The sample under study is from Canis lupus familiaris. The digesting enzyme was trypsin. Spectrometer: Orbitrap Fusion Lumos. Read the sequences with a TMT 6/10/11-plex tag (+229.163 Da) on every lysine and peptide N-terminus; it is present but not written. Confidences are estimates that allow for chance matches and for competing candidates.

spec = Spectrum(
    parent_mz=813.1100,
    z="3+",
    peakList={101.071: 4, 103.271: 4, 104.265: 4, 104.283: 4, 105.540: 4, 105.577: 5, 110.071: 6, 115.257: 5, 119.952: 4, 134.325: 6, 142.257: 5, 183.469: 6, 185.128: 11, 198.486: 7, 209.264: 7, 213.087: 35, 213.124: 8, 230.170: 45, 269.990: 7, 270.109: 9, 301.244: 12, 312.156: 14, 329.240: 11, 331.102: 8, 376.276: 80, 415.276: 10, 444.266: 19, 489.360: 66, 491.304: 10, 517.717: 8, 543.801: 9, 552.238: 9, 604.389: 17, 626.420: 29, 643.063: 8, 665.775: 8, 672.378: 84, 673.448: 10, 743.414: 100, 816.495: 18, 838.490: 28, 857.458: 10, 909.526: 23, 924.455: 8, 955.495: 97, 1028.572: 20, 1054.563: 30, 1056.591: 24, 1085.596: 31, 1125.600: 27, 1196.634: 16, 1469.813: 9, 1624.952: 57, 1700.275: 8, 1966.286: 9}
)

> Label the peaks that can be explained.
101.071 is imm Q, 110.071 is imm H, 213.087 is int. PD, 230.170 is whole tag, 270.109 is int. GPD, 301.244 is a1, 312.156 is int. PDV, 329.240 is b1, 376.276 is y1, 444.266 is b2, 489.360 is y2, 626.420 is y3, 672.378 is b4, 743.414 is b5, 816.495 is y4, 955.495 is b7, 1028.572 is y6, 1054.563 is b8, 1085.596 is y7, 1125.600 is b9, 1196.634 is y8-17

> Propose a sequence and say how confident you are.
VDIDAPDVAVQGPDW[Trp->Kynurenin]HLK
Confidence: probable, 90%

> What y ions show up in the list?
y1, y2, y3, y4, y6 and y7.

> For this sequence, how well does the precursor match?
A theoretical m/z of 813.1091 puts the error at +1.1 ppm.

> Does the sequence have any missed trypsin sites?
None present.